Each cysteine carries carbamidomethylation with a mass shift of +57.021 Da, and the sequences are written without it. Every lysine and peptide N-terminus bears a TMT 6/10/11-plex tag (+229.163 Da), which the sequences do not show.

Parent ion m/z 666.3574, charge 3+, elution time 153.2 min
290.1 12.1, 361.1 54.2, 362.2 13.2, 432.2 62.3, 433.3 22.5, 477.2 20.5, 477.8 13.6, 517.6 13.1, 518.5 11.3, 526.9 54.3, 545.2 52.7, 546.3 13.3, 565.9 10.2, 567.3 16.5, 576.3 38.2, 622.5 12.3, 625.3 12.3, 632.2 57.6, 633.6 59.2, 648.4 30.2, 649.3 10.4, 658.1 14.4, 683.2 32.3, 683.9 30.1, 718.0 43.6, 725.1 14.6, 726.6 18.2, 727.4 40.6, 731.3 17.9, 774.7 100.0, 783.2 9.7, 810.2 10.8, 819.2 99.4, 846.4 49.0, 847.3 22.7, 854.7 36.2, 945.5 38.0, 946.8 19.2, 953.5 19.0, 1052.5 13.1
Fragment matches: y2 = 290.1, y3 = 361.1, y3 13C = 362.2, y4 = 432.2, y4 13C = 433.3, b6++ = 477.2, y5 = 545.2, y5 13C = 546.3, b8-H2O++ = 567.3, b8++ = 576.3, y6 = 632.2, b9++ = 633.6, b4 = 648.4, b4 13C = 649.3, b10++ = 683.2, b11-H2O++ = 718.0, b11++ = 727.4, y7 = 731.3, b12++ = 783.2, b13++ = 819.2, y8 = 846.4, y8 13C = 847.3, b14++ = 854.7, y9 = 945.5, b6 = 953.5, b7 = 1052.5
Matches:
1. TLGFW(kyn)DVVDVSLAADR | 85%
Mods: oxidation to kynurenine on W5 | Theoretical neutral mass: 1996.0468 Da | Intensity explained: 73% | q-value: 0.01 | Neutral mass: 1996.050 Da | Order taken from the database: T1-F4, W5-D6, D15-R16

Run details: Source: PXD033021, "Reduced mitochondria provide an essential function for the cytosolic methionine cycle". Derived from Paratrimastix pyriformis. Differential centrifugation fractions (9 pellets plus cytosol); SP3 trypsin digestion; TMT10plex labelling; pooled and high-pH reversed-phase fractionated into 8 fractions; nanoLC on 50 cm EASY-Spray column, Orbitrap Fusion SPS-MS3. The proteins were cleaved with trypsin. The instrument in this experiment was Orbitrap Fusion; ions were fragmented by CID. Fragment m/z values are accurate only to about 0.5.